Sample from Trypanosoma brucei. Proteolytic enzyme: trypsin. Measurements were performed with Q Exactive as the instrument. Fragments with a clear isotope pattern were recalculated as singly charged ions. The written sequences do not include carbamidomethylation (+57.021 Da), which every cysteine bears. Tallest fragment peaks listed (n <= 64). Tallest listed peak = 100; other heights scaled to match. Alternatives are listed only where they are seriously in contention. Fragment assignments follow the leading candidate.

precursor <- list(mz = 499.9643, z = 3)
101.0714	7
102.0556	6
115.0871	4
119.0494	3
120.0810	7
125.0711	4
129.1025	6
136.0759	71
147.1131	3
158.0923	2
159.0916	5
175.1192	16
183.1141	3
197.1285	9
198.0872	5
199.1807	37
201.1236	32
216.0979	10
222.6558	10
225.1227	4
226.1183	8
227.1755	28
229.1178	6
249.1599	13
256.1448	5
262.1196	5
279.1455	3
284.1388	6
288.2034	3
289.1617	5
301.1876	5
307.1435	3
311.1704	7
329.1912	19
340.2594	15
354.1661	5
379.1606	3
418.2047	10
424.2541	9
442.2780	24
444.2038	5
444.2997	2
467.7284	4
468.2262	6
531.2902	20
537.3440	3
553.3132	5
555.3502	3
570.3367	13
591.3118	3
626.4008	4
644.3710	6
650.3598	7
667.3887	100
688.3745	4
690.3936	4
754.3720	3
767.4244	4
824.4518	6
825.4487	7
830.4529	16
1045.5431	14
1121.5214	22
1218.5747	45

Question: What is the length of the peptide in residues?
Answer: Its length is 13 residues.

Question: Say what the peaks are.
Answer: y1 +R (175.1192), y3 +GP (329.1912), y4 +L (442.2780), y5 +Q (570.3367), y6 +P (667.3887), y7 +Y (830.4529), y9 +SQ (1045.5431), b2 +LL (227.1755), b3 +L (340.2594), y1-NH3 (158.0923), y5-NH3 (553.3132), y6-NH3 (650.3598), a2 (199.1807), int IS-H2O (183.1141), int SQ-H2O (198.0872), int IS (201.1236), int SQ (216.0979), int PQ (226.1183), int SQY (379.1606), Imm-Q (101.0714), Imm-Y (136.0759)

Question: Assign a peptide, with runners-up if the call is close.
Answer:
1. LLLISQYPQLGPR (near certain)

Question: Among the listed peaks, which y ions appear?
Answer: y1, y3, y4, y5, y6, y7 and y9.